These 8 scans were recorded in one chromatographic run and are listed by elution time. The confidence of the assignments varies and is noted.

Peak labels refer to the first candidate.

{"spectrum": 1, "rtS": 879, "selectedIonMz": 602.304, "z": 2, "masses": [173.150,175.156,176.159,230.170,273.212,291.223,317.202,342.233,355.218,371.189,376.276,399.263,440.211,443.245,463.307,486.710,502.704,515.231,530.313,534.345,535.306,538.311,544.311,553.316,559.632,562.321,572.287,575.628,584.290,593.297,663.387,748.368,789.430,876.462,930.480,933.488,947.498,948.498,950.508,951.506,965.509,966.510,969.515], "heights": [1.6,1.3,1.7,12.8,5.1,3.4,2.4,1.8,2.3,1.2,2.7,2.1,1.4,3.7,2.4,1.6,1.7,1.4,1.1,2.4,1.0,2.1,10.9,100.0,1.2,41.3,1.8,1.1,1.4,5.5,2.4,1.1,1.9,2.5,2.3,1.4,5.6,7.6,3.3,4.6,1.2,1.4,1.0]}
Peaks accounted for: {"376.276": "y1", "463.307": "y2", "534.345": "y3", "663.387": "y4", "317.202": "b1", "789.430": "y6-H3PO4", "443.245": "b3-H3PO4", "572.287": "b4-H3PO4", "553.316": "parent-H3PO4 2+", "593.297": "parent-H2O 2+", "230.170": "intact tag"}
Peptide call: (+229.16)-SGS(+79.97)EASK(+229.16)
Confidence: very likely, 95%
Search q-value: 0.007
Source protein: Cyclin-dependent kinase 13 (Cdk13, Q69ZA1)
Taxon: Mus musculus

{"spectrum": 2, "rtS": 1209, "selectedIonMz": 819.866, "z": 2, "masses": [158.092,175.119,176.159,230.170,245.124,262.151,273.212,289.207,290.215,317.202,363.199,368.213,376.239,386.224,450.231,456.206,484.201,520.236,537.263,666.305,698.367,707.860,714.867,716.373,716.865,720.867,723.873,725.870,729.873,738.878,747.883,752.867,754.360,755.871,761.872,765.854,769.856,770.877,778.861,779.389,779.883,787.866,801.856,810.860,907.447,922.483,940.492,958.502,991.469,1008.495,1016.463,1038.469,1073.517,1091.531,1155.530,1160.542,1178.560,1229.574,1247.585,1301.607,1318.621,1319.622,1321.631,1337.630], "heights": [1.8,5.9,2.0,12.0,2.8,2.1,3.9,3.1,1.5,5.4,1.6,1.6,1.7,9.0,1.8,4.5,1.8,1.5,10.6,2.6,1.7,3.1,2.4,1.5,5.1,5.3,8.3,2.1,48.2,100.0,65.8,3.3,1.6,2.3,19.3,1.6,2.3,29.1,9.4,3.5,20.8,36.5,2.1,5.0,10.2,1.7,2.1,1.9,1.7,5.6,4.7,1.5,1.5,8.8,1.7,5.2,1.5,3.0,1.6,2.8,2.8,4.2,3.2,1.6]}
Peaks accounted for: {"175.119": "y1", "262.151": "y2", "363.199": "y3", "450.231": "y4", "537.263": "y5", "666.305": "y6", "779.389": "y7", "907.447": "y8", "1008.495": "y9", "1155.530": "y10", "317.202": "b1", "484.201": "b2", "158.092": "y1-NH3", "245.124": "y2-NH3", "520.236": "y5-NH3", "991.469": "y9-NH3", "386.224": "b2-H3PO4", "1038.469": "b7-CH4SO", "1091.531": "b8-H3PO4", "1178.560": "b9-H3PO4", "289.207": "a1", "456.206": "a2", "770.877": "parent-H3PO4 2+", "787.866": "parent-CH4SO 2+", "810.860": "parent-H2O 2+", "230.170": "intact tag"}
Peptide call: (+229.16)-SS(+79.97)M(+15.99)TQLESSTSR
Confidence: very likely, 95%
Runners-up: (+229.16)-S(+79.97)SM(+15.99)TQLESSTSR [long shot, 5%]
The fragments leave the site open.
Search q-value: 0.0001
Source protein: Titin (Ttn, A2ASS6)
Taxon: Mus musculus

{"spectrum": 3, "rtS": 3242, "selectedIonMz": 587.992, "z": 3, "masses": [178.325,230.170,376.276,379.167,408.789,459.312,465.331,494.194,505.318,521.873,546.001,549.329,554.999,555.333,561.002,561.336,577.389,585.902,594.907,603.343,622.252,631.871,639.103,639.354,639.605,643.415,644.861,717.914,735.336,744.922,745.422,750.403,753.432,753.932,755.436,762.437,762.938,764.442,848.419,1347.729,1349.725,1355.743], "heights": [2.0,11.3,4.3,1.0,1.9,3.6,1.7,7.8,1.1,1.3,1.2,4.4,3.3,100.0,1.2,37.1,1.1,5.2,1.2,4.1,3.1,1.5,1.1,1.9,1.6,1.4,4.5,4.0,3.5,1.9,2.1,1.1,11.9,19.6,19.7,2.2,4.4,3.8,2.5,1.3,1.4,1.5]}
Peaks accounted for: {"376.276": "y1", "379.167": "b1", "494.194": "b2", "622.252": "b3", "735.336": "b4", "848.419": "b5", "603.343": "b6 2+", "459.312": "y2-H3PO4", "408.789": "y3-H3PO4 2+", "465.331": "y4-H3PO4 2+", "505.318": "y4-H2O 2+", "521.873": "y5-H3PO4 2+", "585.902": "y6-H3PO4 2+", "643.415": "y7-H3PO4 2+", "644.861": "b7-H3PO4 2+", "555.333": "parent-H3PO4 3+", "230.170": "intact tag"}
Peptide call: (+229.16)-C(+45.99)DQLIK(+229.16)T(+79.97)K(+229.16)
Confidence: near certain, 99%
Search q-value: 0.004

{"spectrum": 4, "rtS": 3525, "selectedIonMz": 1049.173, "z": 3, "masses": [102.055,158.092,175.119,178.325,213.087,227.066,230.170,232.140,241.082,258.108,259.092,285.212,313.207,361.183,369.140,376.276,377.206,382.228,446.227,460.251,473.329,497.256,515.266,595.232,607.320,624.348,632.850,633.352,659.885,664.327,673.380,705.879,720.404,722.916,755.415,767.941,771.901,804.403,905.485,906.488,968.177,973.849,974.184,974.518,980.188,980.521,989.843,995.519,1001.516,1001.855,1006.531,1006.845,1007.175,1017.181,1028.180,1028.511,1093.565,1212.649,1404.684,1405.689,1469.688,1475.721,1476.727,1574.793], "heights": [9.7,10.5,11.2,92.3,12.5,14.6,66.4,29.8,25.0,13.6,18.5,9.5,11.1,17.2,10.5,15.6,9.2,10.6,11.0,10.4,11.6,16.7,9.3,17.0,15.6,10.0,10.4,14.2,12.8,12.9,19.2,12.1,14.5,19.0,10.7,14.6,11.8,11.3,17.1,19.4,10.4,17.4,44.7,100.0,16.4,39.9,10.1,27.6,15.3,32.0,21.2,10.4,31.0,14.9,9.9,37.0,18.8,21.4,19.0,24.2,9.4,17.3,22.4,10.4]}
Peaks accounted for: {"175.119": "y1", "232.140": "y2", "361.183": "y3", "460.251": "y4", "607.320": "y5", "720.404": "y6", "905.485": "y8", "1006.531": "y9", "1093.565": "y10", "377.206": "b1", "158.092": "y1-NH3", "1404.684": "y14-CH4SO", "1475.721": "y15-CH4SO", "1574.793": "y16-CH4SO", "446.227": "b2-H3PO4", "595.232": "b3-CH4SO", "102.055": "imm E", "230.170": "intact tag", "906.488": "y8 iso1", "1405.689": "y14-CH4SO iso1", "1476.727": "y15-CH4SO iso1"}
Peptide call: (+229.16)-M(+15.99)S(+79.97)DAGK(+229.16)YTVVAGGNM(+15.99)STANLFVEGR
Confidence: toss-up, 55%
Runners-up: (+229.16)-M(+15.99)SDAGK(+229.16)Y(+79.97)TVVAGGNM(+15.99)STANLFVEGR [long shot, 30%]; (+229.16)-M(+15.99)SDAGK(+229.16)YT(+79.97)VVAGGNM(+15.99)STANLFVEGR [long shot, 5%]
The fragments leave the site open.
Source protein: Titin (Ttn, A2ASS6)
Taxon: Mus musculus

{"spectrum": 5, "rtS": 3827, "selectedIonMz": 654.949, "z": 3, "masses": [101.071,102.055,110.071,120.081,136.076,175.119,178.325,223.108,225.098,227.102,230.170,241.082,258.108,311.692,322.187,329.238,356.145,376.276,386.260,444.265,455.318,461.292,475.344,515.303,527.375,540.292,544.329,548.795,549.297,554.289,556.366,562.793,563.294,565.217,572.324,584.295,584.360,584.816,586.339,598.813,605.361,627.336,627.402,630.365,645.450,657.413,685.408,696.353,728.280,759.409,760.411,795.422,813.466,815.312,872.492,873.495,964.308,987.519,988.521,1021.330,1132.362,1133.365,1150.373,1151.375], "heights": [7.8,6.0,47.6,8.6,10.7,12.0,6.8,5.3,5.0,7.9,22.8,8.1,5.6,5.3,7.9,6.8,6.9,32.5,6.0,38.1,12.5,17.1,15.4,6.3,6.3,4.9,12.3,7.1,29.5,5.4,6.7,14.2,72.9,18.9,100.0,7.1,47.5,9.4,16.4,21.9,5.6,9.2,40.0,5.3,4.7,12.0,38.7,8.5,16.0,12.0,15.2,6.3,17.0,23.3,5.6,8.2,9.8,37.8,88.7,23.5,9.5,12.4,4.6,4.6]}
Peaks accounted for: {"175.119": "y1", "322.187": "y2", "565.217": "y3", "728.280": "y4", "815.312": "y5", "964.308": "y6", "1021.330": "y7", "1150.373": "y8", "329.238": "b1", "444.265": "b2", "572.324": "b3", "685.408": "b4", "813.466": "b5", "1132.362": "y8-H2O", "544.329": "a3", "657.413": "a4", "101.071": "imm Q", "102.055": "imm E", "120.081": "imm F", "136.076": "imm Y", "230.170": "intact tag", "1133.365": "y8-H2O iso1", "1151.375": "y8 iso1"}
Peptide call: (+229.16)-VDQLQEGC(+45.99)SYY(+79.97)FR
Confidence: very likely, 95%
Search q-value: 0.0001
Source protein: Titin (Ttn, A2ASS6)
Taxon: Mus musculus

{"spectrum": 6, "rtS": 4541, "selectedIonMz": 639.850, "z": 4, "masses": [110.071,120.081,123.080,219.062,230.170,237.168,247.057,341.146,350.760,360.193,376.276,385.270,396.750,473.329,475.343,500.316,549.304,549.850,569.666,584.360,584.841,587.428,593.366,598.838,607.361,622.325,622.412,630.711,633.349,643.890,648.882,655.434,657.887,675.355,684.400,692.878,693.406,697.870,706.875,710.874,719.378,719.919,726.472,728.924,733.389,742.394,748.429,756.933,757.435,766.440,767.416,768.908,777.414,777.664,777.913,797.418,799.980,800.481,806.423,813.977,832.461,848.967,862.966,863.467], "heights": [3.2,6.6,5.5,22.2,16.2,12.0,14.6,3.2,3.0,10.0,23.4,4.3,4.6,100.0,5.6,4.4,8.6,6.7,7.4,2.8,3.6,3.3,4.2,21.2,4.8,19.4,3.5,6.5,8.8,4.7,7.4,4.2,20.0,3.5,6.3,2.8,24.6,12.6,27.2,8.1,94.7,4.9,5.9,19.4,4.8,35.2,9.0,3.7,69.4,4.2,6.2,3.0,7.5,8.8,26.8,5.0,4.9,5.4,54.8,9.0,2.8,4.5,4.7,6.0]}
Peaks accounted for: {"376.276": "y1", "473.329": "y2", "237.168": "y2 2+", "622.325": "y3", "719.378": "y4", "360.193": "y4 2+", "832.461": "y5", "587.428": "b1", "350.760": "b2 2+", "549.304": "b5 2+", "598.838": "b6 2+", "706.875": "b8 2+", "742.394": "b9 2+", "777.913": "b10 2+", "806.423": "b11 2+", "862.966": "b12 2+", "385.270": "b3-H3PO4 2+", "500.316": "b5-H3PO4 2+", "549.850": "b6-H3PO4 2+", "593.366": "b7-H3PO4 2+", "633.349": "b7-H2O 2+", "657.887": "b8-H3PO4 2+", "697.870": "b8-H2O 2+", "693.406": "b9-H3PO4 2+", "733.389": "b9-H2O 2+", "728.924": "b10-H3PO4 2+", "768.908": "b10-H2O 2+", "757.435": "b11-H3PO4 2+", "797.418": "b11-H2O 2+", "813.977": "b12-H3PO4 2+", "219.062": "PC(+45.99)-CO internal", "247.057": "PC(+45.99) internal", "230.170": "intact tag", "863.467": "b12 2+ iso1"}
Peptide call: (+229.16)-K(+229.16)IS(+79.97)TEVSEAAGLLPC(+45.99)PK(+229.16)
Confidence: very likely, 95%
Runners-up: (+229.16)-K(+229.16)IST(+79.97)EVSEAAGLLPC(+45.99)PK(+229.16) [long shot, 5%]
The fragments leave the site open.
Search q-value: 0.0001

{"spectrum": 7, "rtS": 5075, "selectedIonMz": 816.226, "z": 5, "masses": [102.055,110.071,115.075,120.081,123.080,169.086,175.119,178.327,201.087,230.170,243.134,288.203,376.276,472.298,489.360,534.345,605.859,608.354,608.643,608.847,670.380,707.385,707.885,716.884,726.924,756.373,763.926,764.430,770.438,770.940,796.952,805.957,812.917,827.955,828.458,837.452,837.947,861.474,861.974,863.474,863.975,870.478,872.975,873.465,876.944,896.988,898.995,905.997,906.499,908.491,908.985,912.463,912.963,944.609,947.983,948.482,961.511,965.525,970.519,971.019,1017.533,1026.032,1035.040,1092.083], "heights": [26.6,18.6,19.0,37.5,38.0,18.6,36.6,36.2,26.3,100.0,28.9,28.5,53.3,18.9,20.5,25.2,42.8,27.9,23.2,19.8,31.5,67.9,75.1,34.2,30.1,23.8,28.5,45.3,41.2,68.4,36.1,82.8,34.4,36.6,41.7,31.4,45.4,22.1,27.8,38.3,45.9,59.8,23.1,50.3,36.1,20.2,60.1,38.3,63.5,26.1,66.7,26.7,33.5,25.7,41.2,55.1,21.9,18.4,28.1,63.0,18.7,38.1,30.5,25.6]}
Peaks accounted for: {"175.119": "y1", "288.203": "y2", "944.609": "y6", "605.859": "y8 2+", "670.380": "y9 2+", "726.924": "y10 2+", "770.438": "y11 2+", "805.957": "y12 2+", "870.478": "y13 2+", "905.997": "y14 2+", "970.519": "y15 2+", "1035.040": "y16 2+", "948.482": "b12 2+", "796.952": "y12-H2O 2+", "861.474": "y13-H2O 2+", "896.988": "y14-H2O 2+", "961.511": "y15-H2O 2+", "1026.032": "y16-H2O 2+", "102.055": "imm E", "110.071": "imm H", "230.170": "intact tag", "770.940": "y11 2+ iso1", "861.974": "y13-H2O 2+ iso1", "906.499": "y14 2+ iso1", "971.019": "y15 2+ iso1"}
Peptide call: (+229.16)-QIDQEK(+229.16)S(+79.97)ELQASLEEAEASLEHEEGK(+229.16)ILR
Confidence: toss-up, 60%
Runners-up: (+229.16)-QIDQEK(+229.16)SELQAS(+79.97)LEEAEASLEHEEGK(+229.16)ILR [long shot, 20%]; (+229.16)-QIDQEK(+229.16)SELQASLEEAEAS(+79.97)LEHEEGK(+229.16)ILR [long shot, 5%]
The fragments leave the site open.
Source protein: Myosin-4 (Myh4, Q5SX39)
Taxon: Mus musculus

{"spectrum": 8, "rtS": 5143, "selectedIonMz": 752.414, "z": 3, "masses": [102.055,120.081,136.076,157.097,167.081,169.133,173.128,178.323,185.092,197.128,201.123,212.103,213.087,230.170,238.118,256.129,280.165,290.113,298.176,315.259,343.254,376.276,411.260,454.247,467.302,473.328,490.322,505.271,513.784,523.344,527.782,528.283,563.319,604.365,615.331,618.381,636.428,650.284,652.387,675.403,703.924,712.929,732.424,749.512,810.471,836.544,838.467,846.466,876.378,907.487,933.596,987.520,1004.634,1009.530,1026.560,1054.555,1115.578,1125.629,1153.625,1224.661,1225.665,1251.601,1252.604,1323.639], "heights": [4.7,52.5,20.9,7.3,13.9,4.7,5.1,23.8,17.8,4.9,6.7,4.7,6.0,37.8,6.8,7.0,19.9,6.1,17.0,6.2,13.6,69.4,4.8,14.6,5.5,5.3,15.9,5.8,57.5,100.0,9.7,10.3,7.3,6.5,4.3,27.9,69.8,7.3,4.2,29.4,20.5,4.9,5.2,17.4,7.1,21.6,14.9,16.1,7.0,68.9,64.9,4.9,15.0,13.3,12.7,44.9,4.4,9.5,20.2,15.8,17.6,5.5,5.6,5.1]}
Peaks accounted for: {"376.276": "y1", "523.344": "y2", "636.428": "y3", "749.512": "y4", "836.544": "y5", "933.596": "y6", "467.302": "y6 2+", "1004.634": "y7", "343.254": "b1", "490.322": "b2", "618.381": "b3", "675.403": "b4", "838.467": "b5", "1251.601": "b8", "907.487": "b6-H3PO4", "1054.555": "b7-H3PO4", "1153.625": "b8-H3PO4", "1224.661": "b9-H3PO4", "315.259": "a1", "810.471": "a5", "157.097": "PS-CO internal", "167.081": "PS-H2O internal", "173.128": "SI-CO internal", "185.092": "PS internal", "201.123": "SI internal", "238.118": "APS-H2O internal", "256.129": "APS internal", "280.165": "PSI-H2O internal", "298.176": "PSI internal", "411.260": "PSIL internal", "120.081": "imm F", "136.076": "imm Y", "230.170": "intact tag", "1225.665": "b9-H3PO4 iso1", "1252.604": "b8 iso1"}
Peptide call: (+229.16)-LFQGYS(+79.97)FVAPSILFK(+229.16)
Confidence: near certain, 99%
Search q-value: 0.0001
Source protein: Ribosomal protein S6 kinase alpha-5 (Rps6ka5, Q8C050)
Taxon: Mus musculus

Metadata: The biological source of the sample is Mus musculus. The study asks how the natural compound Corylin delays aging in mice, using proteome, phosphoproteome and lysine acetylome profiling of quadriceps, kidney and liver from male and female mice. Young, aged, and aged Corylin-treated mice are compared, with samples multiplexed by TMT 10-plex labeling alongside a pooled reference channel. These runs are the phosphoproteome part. Sample conditions: strain: C57BL/6J; material: quadriceps muscle; extract: TiO2 phosphopeptide enrichment (acetyl-lysine flow-through); sex: male; mixed groups: young, aged, aged + Corylin, pooled reference. Proteins were proteolysed with trypsin. Instrument = Orbitrap Fusion Lumos.